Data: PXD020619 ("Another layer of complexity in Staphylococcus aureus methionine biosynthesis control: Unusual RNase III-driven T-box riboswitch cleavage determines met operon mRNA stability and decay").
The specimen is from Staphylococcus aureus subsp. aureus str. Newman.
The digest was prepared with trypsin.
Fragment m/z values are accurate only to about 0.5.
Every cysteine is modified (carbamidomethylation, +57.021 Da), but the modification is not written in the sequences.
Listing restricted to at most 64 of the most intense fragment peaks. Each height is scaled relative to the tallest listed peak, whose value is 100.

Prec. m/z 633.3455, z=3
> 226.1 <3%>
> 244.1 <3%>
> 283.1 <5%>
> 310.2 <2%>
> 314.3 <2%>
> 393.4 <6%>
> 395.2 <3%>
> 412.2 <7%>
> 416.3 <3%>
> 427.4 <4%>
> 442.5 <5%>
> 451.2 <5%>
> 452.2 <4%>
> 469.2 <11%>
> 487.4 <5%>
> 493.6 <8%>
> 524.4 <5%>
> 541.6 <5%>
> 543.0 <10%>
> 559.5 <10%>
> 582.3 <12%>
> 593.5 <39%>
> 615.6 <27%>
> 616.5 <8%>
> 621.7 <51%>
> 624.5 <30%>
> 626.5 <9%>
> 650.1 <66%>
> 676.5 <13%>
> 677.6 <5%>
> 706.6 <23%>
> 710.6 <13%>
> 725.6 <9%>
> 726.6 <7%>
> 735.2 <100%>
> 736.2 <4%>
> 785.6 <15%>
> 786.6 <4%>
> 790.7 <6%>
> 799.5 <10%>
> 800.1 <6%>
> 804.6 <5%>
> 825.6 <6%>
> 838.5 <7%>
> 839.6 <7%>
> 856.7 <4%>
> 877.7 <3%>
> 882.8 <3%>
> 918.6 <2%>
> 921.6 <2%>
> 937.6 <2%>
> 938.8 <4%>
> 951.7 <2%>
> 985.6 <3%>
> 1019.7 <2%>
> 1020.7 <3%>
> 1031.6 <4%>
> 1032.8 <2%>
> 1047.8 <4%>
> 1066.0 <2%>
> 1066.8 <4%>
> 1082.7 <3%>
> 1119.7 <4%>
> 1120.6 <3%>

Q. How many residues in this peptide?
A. 18 amino acid residues.

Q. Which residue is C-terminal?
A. K, that is, lysine.

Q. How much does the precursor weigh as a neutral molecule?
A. 1897.015 Da, from (m/z − 1.00728) × 3.

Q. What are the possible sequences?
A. EGNEGLLTVTVPAEKVNK
Estimated confidence: 99%

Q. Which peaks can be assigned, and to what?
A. 735.2 (y14++), 650.1 (y12++), 593.5 (y11++), 706.6 (y13++), 785.6 (y7), 582.3 (b6-H2O), 469.2 (b5-H2O), 799.5 (y15++), 543.0 (y10++), 493.6 (y9++), 412.2 (b4-H2O), 283.1 (b3-H2O), 786.6 (y7 M+1), 856.7 (y16++), 985.6 (y9)

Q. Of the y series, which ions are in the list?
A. y7, y9, y10, y11, y12, y13, y14, y15 and y16.

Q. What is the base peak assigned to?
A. The peak at m/z 735.2 is the ion y14++, which here means the last 14 residues (GLLTVTVPAEKVNK), charge 2+.

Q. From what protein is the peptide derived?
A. Trigger factor (tig, A6QHK9), residues 9 to 26.

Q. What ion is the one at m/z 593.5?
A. m/z 593.5, ion y11++, the last 11 residues (TVTVPAEKVNK), charge 2+.